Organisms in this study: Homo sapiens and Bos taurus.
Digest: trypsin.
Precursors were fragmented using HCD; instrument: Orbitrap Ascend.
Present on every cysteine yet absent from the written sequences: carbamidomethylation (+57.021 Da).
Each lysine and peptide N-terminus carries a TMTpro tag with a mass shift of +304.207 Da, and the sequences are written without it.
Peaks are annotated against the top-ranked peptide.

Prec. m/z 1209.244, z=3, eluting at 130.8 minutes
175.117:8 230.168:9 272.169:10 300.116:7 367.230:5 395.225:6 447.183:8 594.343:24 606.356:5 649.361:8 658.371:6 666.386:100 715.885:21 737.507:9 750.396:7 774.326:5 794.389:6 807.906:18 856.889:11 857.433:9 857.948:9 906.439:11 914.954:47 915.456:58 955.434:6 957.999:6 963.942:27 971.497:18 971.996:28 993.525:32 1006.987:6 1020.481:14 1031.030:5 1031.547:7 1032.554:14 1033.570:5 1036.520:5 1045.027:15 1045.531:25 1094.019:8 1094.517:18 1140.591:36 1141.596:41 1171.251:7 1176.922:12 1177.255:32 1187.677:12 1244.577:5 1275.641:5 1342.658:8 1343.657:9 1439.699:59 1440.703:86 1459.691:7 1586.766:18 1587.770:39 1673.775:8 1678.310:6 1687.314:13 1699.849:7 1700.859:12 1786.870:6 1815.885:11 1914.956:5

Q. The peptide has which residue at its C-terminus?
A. Arginine, i.e. R.

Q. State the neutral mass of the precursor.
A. 3624.710 Da = 3 × (m/z − 1.00728).

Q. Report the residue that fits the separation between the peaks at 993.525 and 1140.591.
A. Gap of 147.066 observed, consistent with residue mass 147.068 for phenylalanine (F).

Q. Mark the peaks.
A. 175.117 y(1); 272.169 y(2); 300.116 internal-PSD; 395.225 internal-PPSL; 447.183 internal-FPSD; 594.343 b(5)^2+; 649.361 y(6)-NH3; 658.371 b(6)^2+; 666.386 y(6); 715.885 b(7)^2+; 737.507 b(1); 750.396 b(8)-H3PO4^2+; 807.906 b(9)-H3PO4^2+; 856.889 b(9)^2+; 857.433 b(10)-H3PO4^2+; 914.954 b(11)-H3PO4^2+; 915.456 b(11)-H3PO4^2+ iso1; 955.434 b(11)-NH3^2+; 963.942 b(11)^2+; 971.497 b(12)-H3PO4^2+; 971.996 b(12)-H3PO4^2+ iso1; 993.525 y(9); 1020.481 b(12)^2+; 1045.027 b(13)-H3PO4^2+; 1045.531 b(13)-H3PO4^2+ iso1; 1094.019 b(13)^2+; 1094.517 b(13)^2+ iso1; 1140.591 y(10); 1141.596 y(10) iso1; 1187.677 b(5); 1342.658 y(12); 1343.657 y(12) iso1; 1439.699 y(13); 1440.703 y(13) iso1; 1586.766 y(14); 1699.849 y(15); 1700.859 y(15) iso1

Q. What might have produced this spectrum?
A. KTSFDQDS(+79.97)DVDIFPSDFPTEPPSLPR
How sure: 99%
Next best: none